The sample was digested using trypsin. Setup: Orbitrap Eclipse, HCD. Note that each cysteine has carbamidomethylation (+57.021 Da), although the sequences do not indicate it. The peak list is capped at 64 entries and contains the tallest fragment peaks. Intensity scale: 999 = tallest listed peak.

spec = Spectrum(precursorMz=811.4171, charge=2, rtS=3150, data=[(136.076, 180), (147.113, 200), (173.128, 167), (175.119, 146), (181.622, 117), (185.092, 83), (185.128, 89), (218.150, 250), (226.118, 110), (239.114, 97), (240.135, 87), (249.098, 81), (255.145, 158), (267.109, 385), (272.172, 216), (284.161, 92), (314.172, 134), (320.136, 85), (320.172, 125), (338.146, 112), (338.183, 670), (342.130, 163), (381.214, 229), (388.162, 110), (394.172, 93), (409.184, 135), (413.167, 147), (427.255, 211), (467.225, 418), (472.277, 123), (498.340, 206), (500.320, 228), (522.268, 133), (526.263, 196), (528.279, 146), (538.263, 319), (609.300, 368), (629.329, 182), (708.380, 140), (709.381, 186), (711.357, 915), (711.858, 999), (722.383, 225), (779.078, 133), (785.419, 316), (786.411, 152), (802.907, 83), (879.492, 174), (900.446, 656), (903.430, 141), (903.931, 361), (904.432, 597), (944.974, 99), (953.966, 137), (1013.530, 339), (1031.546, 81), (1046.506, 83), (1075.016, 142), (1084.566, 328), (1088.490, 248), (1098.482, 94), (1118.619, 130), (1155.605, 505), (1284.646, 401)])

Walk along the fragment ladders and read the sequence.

The uncharged mass of the precursor at m/z 811.4171 (2+) is 1620.820 Da.

y ladder, read from the C-terminal end, beginning with water plus a proton (19.018):
y1 147.113: +128.095 = K
y2 218.150: +71.037 = A
y3 381.214: +163.064 = Y
y4 528.279: +147.065 = F
y5 629.329: +101.050 = T
y 785.419: +156.090 = a gap consistent with R, or G + V
y 900.446: +115.027 = tentatively D
y 1013.530: +113.084 = L/I
y 1084.566: +71.036 = A
y 1155.605: +71.039 = A
y 1284.646: +129.041 = E
Last y ion to MH+: 337.18 = a gap (residues unknown)

b ladder, read from the N-terminal end, beginning with a proton (1.007):
b 338.183: +337.176 = a gap (residues unknown)
b 467.225: +129.042 = E
b 538.263: +71.038 = A
b 609.300: +71.037 = A
b 722.383: +113.083 = L/I

So far the sequence reads (337.176 Da)EAAL(115.027 Da)(156.090 Da)TFYAK, with masses in place of the unread parts. L is written for L/I.

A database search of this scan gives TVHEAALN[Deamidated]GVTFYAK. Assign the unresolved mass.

337.176 = TVH (calculated 337.175)
115.027 = N[Deamidated] (calculated 115.027)
156.090 = GV (calculated 156.090)
The whole peptide comes to 1620.815 Da, against 1620.820 measured.

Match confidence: 0.95
Peaks accounted for: immonium Y 136.076; y1 147.113; a2 173.128; internal AL 185.128; y2 218.150; internal HE-CO 239.114; internal HE-H2O 249.098; internal HE 267.109; internal HEA-H2O 320.136; b3-H2O 320.172; internal HEA 338.146; b3 338.183; y3 381.214; internal HEAA 409.184; b4 467.225; y4 528.279; b5 538.263; b6 609.300; y5 629.329; y13^2+ 711.357; y13^2+ 13C 711.858; b7 722.383; y7 785.419; precursor-NH3^2+ 802.907; y8 900.446; y9 1013.530; y10 1084.566; y11 1155.605; y12 1284.646